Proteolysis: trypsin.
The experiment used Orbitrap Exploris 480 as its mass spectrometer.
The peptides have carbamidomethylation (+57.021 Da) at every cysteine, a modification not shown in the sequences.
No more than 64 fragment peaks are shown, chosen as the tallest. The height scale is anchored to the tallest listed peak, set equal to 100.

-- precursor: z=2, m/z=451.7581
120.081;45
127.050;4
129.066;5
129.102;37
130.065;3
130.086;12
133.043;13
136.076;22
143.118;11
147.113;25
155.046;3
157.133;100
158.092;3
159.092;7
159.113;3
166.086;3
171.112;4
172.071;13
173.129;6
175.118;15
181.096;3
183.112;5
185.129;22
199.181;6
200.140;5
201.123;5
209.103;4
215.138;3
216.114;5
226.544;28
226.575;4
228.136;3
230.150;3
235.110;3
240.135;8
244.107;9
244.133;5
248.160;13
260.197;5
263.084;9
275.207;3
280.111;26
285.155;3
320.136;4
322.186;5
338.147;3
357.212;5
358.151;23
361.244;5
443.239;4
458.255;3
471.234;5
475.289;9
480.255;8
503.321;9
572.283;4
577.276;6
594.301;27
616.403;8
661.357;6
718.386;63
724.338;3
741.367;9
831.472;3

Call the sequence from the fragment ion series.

The neutral mass of the precursor (m/z 451.7581, 2+) is 901.502 Da.

Series: y; read from: C-terminus; start: water plus a proton (19.018):
y1 147.113: +128.095 = K
y2 248.160: +101.047 = T
y3 361.244: +113.084 = L/I
y4 475.289: +114.045 = N
y6 718.386: +243.097 = a mass that would fit D + Q, or E + N, or G + W
y7 831.472: +113.086 = L/I
Last y ion to MH+: 71.04 = A

Reading, N- to C-terminus: AL(243.097 Da)NLTK (unresolved stretches are given as masses). L = Leu or Ile.

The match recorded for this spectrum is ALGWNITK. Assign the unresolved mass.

Gap 243.097 -> GW (243.101)
The whole peptide comes to 901.502 Da, against 901.502 measured.

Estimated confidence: firm, 99%
Ion assignments: 147.113 [y1+], 248.160 [y2+], 361.244 [y3+], 475.289 [y4+], 718.386 [y6+], 831.472 [y7+], 185.129 [b2+], 129.102 [y1-H2O+], 130.086 [y1-NH3+], 230.150 [y2-H2O+], 458.255 [y4-NH3+], 157.133 [a2+], 443.239 [prec-NH3++], 358.151 [GWN internal], 471.234 [LGWN internal], 159.092 [W immonium]